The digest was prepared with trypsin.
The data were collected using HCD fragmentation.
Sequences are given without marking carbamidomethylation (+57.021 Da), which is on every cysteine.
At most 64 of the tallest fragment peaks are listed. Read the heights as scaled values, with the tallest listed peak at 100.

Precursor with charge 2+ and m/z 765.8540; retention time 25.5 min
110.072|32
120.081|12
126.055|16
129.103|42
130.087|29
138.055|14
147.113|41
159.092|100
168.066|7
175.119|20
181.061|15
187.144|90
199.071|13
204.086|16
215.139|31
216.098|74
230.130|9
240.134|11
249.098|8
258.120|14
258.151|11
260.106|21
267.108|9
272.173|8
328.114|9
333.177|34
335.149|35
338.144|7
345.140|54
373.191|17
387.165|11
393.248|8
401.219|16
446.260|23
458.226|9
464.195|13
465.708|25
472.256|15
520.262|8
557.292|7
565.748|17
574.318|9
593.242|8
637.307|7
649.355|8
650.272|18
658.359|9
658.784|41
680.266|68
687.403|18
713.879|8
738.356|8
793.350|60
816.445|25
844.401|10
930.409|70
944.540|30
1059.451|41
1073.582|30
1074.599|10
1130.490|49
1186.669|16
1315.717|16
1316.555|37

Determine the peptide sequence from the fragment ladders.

Since the precursor at m/z 765.8540 has charge 2+, its neutral mass is 1529.693 Da.

With water plus a proton (19.018) as the starting point, the y ladder from the C-terminus reads:
y1 175.119: +156.101 = R
y2 335.149: +160.030 = C(+57.02)
y3 464.195: +129.046 = E
y5 680.266: +216.071 = tentatively D + T, or E + S, order unknown
y6 793.350: +113.084 = L/I
y7 930.409: +137.059 = H
y8 1059.451: +129.042 = E
y9 1130.490: +71.039 = A
How far from the last y ion to MH+? 400.21 = a gap that this step does not resolve

Start at 1.007 (a proton) and follow the b series from the N-terminus:
b2 215.139: +214.132 = tentatively L/I + T, order unknown
b3 401.219: +186.080 = W
b4 472.256: +71.037 = A
b6 738.356: +266.100 = tentatively E + H, order unknown

The steps fix {214.132}WAEHL{216.071}ECR, where a mass stands for residues that they leave open. L = Leu or Ile.

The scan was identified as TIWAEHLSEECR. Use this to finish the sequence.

TI accounts for the 214.132 gap (calc. 214.132).
SE accounts for the 216.071 gap (calc. 216.075).
Calculated mass 1529.693 Da; observed 1529.693 Da.

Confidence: almost certain
Labelled peaks:
175.119  y1
335.149  y2
464.195  y3
680.266  y5
793.350  y6
930.409  y7
465.708  y7(2+)
1059.451  y8
1130.490  y9
565.748  y9(2+)
658.784  y10(2+)
215.139  b2
401.219  b3
472.256  b4
738.356  b6
650.272  y10-NH3(2+)
187.144  a2
249.098  int EH-H2O
267.108  int EH
338.144  int AEH
387.165  int WAE
110.072  imm H
159.092  imm W
Likely also present: SQELEKELQLGEK/2 at m/z 765.90, with y1 147.113, b2 216.098, y3 333.177, b3 345.140, y4 446.260, b4 458.226, y5 574.318, y6 687.403, y7 816.445, b7 844.401, y8 944.540, y9 1073.582, y10 1186.669, y11 1315.717